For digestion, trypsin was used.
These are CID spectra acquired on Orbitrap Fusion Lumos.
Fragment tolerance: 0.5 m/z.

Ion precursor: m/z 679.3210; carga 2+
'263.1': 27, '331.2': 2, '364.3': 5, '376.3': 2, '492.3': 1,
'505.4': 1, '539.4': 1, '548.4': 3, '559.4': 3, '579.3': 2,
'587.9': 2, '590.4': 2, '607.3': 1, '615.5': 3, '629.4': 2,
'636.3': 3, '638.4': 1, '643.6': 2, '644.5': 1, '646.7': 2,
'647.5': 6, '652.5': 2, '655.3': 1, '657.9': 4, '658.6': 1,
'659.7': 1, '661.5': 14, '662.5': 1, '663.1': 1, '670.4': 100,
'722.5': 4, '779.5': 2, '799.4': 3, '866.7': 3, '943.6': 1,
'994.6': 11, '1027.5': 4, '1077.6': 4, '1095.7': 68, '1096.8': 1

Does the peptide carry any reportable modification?
Yes, a TMT 6/10/11-plex tag on the N-terminus and oxidation on M10.

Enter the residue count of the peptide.
Length: 10 residues.

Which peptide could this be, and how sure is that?
(tmt)-TPMYGSQTPM(ox) [99%]

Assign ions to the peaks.
263.1: y2
364.3: y3
492.3: y4
559.4: b3
636.3: y6
670.4: precursor-H2O(2+)
722.5: b4
799.4: y7
866.7: b6
994.6: b7
1027.5: y9
1077.6: b8-H2O
1095.7: b8
1096.8: b8 M+1

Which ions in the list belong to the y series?
y2, y3, y4, y6, y7 and y9.

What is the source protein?
Transcription elongation factor SPT5 (SUPT5H, O00267), residues 768 to 777.

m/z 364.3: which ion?
The peak at m/z 364.3 belongs to y3, i.e. the last 3 residues (TPM), charge 1+.